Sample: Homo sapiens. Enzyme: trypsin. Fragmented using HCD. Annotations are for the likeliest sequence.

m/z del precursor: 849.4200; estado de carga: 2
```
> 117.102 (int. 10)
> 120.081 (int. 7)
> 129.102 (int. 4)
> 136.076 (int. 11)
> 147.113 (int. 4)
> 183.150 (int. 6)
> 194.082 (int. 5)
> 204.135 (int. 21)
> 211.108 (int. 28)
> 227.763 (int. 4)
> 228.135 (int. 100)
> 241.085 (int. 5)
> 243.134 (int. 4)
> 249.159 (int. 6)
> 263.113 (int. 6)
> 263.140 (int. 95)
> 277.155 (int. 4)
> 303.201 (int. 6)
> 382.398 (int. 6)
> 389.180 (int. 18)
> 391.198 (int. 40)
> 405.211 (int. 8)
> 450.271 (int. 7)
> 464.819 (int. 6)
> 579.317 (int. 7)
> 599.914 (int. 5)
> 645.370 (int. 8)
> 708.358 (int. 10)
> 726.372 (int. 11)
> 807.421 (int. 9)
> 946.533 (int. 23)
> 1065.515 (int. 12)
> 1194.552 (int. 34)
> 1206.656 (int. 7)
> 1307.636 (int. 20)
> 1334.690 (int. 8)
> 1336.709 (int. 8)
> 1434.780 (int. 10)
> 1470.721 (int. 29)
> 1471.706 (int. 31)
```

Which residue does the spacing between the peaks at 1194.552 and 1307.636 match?
They sit 113.084 apart, and that matches leucine or isoleucine (L/I) (residue mass 113.084).

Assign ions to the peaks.
147.11 -> y1 +K | 204.14 -> y2 +G | 303.20 -> y3 +V | 450.27 -> y4 +F | 579.32 -> y5 +E | 708.36 -> y6 +E | 807.42 -> y7 +V | 1065.52 -> y9 +Q(deam)E | 1194.55 -> y10 +E | 1307.64 -> y11 +L | 1470.72 -> y12 +Y | 228.14 -> b2 +VQ | 391.20 -> b3 +Y | 129.10 -> y1-H2O | 211.11 -> b2-NH3 | 243.13 -> int(LE) | 249.16 -> int(YL-CO) | 277.16 -> int(YL) | 405.21 -> int(QYL) | 120.08 -> immonium F | 136.08 -> immonium Y

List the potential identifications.
VQYLEQ(deam)EVEEFVGK
Assignment confidence: 0.99